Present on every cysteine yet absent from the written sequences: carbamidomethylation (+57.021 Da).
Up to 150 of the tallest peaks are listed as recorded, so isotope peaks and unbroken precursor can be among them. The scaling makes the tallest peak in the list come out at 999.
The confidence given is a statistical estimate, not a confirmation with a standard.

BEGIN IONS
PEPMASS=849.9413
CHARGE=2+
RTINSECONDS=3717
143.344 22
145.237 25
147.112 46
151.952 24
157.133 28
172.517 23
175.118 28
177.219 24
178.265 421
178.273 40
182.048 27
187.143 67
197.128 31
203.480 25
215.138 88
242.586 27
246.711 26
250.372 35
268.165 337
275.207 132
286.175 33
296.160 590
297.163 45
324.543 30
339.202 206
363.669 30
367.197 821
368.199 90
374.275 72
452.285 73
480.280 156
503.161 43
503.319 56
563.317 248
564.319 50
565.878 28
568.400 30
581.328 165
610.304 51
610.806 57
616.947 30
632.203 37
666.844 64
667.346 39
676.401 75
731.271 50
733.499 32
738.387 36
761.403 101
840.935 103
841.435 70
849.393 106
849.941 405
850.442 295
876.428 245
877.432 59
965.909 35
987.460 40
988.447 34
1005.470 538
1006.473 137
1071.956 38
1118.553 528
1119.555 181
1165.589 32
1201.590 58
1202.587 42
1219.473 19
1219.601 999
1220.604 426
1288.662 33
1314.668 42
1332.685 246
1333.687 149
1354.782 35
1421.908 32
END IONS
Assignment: (pyro)-QLAALTLEDEEEVKK (prob. 99%)
Mods: cyclisation to pyroglutamate on the N-terminus
Molecular formula: C74H123N17O28
Theoretical neutral mass: 1697.8723 Da
Error: -2.5 ppm
Share of listed intensity explained: 86%
Backbone bonds with an ion: 11 of 14
Observed mass: 1697.868 Da
Stretches of unproven order: Q1-A3
Peak identities: y(1) at 147.112, y(2) at 275.207, y(3) at 374.275, y(4) at 503.319, y(6) at 761.403, y(7) at 876.428, y(8) at 1005.470, y(9) at 1118.553, y(10) at 1219.601, y(10)(2+) at 610.304, y(11) at 1332.685, y(11)(2+) at 666.844, b(3) at 296.160, b(4) at 367.197, b(5) at 480.280, b(6) at 581.328, y(8)-H2O at 987.460, y(8)-NH3 at 988.447, y(10)-H2O at 1201.590, y(11)-H2O at 1314.668, b(6)-H2O at 563.317, b(7)-H2O at 676.401, a(2) at 197.128, a(3) at 268.165, a(4) at 339.202, a(5) at 452.285, p-H2O(2+) at 840.935, p(2+) at 849.941, int. LT-CO at 187.143, int. LT at 215.138, int. ALT at 286.175, int. EDEE at 503.161, b(3) 13C at 297.163, b(4) 13C at 368.199, b(6)-H2O 13C at 564.319, y(10)(2+) 13C at 610.806, y(11)(2+) 13C at 667.346, p-H2O(2+) 13C at 841.435, p(2+) 13C at 850.442, y(7) 13C at 877.432, y(8) 13C at 1006.473, y(9) 13C at 1119.555, y(10)-H2O 13C at 1202.587, y(10) 13C at 1220.604, y(11) 13C at 1333.687

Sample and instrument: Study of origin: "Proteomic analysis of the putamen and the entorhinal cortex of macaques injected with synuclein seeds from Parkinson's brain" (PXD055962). Sample details: organism: Papio (baboon). The proteins had been digested by trypsin. Recorded with HCD fragmentation (instrument: Orbitrap Fusion Lumos).